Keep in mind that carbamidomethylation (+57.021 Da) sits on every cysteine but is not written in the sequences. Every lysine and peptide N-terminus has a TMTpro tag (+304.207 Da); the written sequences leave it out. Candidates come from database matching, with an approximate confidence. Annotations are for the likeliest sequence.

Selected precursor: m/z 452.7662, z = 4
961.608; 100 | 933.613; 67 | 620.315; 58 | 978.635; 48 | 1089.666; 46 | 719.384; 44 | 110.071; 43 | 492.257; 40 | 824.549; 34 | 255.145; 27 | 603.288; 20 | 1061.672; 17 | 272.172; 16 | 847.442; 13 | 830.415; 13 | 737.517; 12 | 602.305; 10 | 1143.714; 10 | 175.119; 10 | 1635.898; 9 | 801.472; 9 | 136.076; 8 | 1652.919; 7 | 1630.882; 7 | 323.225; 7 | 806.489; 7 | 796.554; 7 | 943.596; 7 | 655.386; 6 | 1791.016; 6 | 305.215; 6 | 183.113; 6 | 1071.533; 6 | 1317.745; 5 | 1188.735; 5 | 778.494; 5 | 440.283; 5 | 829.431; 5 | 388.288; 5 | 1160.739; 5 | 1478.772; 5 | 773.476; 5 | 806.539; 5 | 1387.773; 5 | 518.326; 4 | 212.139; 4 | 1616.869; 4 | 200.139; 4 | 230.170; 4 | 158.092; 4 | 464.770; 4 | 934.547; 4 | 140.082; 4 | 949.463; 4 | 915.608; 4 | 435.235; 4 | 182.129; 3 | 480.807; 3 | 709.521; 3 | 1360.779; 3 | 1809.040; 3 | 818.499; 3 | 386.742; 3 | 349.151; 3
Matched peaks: [(110.071, "imm H"), (136.076, "imm Y"), (158.092, "y1-NH3"), (175.119, "y1"), (255.145, "y2-NH3"), (272.172, "y2"), (305.215, "cleaved tag"), (349.151, "int QGY"), (435.235, "y3"), (492.257, "y4"), (603.288, "y5-NH3"), (620.315, "y5"), (709.521, "a1"), (719.384, "y6"), (737.517, "b1"), (796.554, "a2"), (806.539, "b2-H2O"), (824.549, "b2"), (830.415, "y7-NH3"), (847.442, "y7"), (933.613, "a3"), (943.596, "b3-H2O"), (961.608, "b3"), (1061.672, "a4"), (1071.533, "y9"), (1089.666, "b4"), (1160.739, "a5"), (1188.735, "b5")]
Proposed sequence: KSHQVQGYPR (confidence 0.99)
Molecular formula: C68[13C]14H132N20[15N]4O21 | Precursor mass error: +0.4 ppm | Share of listed intensity explained: 73% | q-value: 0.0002 | Protein: Pleckstrin homology domain containing A5 (Plekha5, E9PTG5) | Organism: Rattus norvegicus | Precursor neutral mass: 1807.036 Da

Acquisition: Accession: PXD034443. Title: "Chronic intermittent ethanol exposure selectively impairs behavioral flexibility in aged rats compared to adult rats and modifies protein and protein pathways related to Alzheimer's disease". The sample derives from Rattus norvegicus. Sample conditions: material: hippocampus; time: young adult (8 weeks old at start); tmt mix: ethanol gavage and water gavage rats; fraction: 12. Peptides were produced with trypsin as the protease. The instrument was Q Exactive HF.